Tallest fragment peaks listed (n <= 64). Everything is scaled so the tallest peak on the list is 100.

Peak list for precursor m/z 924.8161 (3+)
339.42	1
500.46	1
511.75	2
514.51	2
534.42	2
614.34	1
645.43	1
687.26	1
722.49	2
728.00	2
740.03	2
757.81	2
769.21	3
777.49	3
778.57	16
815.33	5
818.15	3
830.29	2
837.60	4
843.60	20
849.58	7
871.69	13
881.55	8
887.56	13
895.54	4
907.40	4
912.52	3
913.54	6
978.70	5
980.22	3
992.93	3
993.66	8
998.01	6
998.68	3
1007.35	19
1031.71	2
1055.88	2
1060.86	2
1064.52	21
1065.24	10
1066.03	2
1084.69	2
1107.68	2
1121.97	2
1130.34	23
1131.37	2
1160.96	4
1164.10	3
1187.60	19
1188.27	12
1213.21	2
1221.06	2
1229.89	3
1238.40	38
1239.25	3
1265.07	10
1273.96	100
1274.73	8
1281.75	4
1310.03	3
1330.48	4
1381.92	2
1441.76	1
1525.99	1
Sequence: LIATDMDGTLLNAAHEISQPNIDAIK(+8.01) (confidence 0.99)
Modifications: a heavy SILAC label on K26; Calculated mass: 2771.4255 Da; Mass error: +0.4 ppm; Matched intensity: 67%; Species: Staphylococcus aureus; Measured neutral mass: 2771.426 Da; Order not fixed by the main ion series: T9-L10, L11-N12, A13-I17, S18-Q19, P20-K26
Assigned peaks: y14(2+) = 757.81, y7 = 778.57, y24-H2O(3+) = 843.60, y24(3+) = 849.58, y16(2+) = 871.69, y25(3+) = 887.56, y18(2+) = 978.70, y9 = 993.66, y19(2+) = 1007.35, y20(2+) = 1064.52, y21(2+) = 1130.34, y22(2+) = 1187.60, y23(2+) = 1238.40, y24-H2O(2+) or y24-NH3(2+) = 1265.07, y24(2+) = 1273.96, y25(2+) = 1330.48

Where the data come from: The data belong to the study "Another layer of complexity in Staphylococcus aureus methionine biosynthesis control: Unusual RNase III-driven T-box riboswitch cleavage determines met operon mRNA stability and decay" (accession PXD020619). The sample originates from Staphylococcus aureus subsp. aureus str. Newman. Sample details: strain: Newman; material: cells; medium: chemically defined medium without methionine; treatment: methionine addition after methionine deprivation; dose: 10 mM methionine. Peptides were produced with trypsin as the protease. Fragments were measured at unit resolution, so match them within 0.5 m/z.